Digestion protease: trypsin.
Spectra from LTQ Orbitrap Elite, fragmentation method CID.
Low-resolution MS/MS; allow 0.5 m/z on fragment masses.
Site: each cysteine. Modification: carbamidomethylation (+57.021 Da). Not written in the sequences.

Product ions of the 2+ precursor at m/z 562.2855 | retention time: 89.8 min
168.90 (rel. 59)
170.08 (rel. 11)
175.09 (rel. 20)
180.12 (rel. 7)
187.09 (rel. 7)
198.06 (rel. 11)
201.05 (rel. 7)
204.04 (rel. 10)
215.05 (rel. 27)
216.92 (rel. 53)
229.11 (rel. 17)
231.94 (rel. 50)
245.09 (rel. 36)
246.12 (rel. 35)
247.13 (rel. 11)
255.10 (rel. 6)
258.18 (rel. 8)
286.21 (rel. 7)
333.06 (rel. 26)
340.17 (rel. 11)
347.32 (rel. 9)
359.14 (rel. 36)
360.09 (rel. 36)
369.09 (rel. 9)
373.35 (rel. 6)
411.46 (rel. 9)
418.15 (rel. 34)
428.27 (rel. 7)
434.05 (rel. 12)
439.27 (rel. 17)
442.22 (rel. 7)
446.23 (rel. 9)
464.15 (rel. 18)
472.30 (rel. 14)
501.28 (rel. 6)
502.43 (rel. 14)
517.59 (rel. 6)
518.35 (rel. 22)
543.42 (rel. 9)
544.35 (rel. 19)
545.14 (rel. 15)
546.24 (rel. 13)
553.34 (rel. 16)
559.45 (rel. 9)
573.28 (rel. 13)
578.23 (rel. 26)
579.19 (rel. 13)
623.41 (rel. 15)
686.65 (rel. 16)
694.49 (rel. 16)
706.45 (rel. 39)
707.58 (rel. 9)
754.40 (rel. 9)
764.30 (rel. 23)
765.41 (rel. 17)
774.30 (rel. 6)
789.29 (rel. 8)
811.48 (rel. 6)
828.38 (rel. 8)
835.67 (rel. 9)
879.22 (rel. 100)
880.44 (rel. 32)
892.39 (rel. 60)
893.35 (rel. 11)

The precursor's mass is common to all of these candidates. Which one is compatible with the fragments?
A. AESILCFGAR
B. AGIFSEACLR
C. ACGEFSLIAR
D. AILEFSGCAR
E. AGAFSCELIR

Best fit: C

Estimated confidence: 99%
Peak labels: 175.09 = y1; 204.04 = a2; 229.11 = y2-17; 231.94 = b2; 359.14 = y3; 418.15 = b4; 472.30 = y4; 553.34 = prec-18^2+; 559.45 = y5; 706.45 = y6; 707.58 = y6 isotope; 892.39 = y8; 893.35 = y8 isotope